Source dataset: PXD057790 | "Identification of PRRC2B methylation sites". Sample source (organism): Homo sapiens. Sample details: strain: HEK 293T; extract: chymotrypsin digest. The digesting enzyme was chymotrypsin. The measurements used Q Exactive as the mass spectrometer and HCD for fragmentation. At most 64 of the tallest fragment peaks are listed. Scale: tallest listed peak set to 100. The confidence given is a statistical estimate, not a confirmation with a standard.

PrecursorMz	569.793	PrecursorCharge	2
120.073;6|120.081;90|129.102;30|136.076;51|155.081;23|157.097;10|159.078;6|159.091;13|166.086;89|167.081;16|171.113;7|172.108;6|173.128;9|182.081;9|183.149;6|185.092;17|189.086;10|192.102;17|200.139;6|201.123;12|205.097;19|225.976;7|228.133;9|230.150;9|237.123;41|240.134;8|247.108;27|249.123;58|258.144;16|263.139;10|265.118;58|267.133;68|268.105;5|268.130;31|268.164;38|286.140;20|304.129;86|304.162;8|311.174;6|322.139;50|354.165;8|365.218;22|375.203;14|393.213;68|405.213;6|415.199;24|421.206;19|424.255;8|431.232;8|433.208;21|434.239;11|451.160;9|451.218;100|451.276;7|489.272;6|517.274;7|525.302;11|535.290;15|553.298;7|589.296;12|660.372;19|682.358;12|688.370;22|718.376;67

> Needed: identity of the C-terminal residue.
Phenylalanine, i.e. F.

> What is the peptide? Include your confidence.
YTGVPGLPSTF 99%

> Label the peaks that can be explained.
451.218 → y4
120.081 → Imm-F
166.086 → y1
304.129 → b3-H2O
393.213 → a4
267.133 → y2
718.376 → y7
265.118 → b2
249.123 → y2-H2O
136.076 → Imm-Y
322.139 → b3
237.123 → a2
268.164 → int PGL
268.130 → int PST-H2O
129.102 → int GV-CO
247.108 → b2-H2O
155.081 → int PG
688.370 → b7
365.218 → int PGLP
433.208 → y4-H2O
286.140 → int PST
660.372 → a7
421.206 → b4
185.092 → int PS
167.081 → int PS-H2O
258.144 → int TGV
157.097 → int GV
189.086 → int ST
240.134 → int TGV-H2O
354.165 → y3
553.298 → int PGLPST
171.113 → int GL
159.078 → int TG

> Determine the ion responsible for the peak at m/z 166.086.
The identity of the m/z 166.086 peak is y1: the last residue (F), charge 1+.

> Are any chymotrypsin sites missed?
1; cleavage was missed after Y1.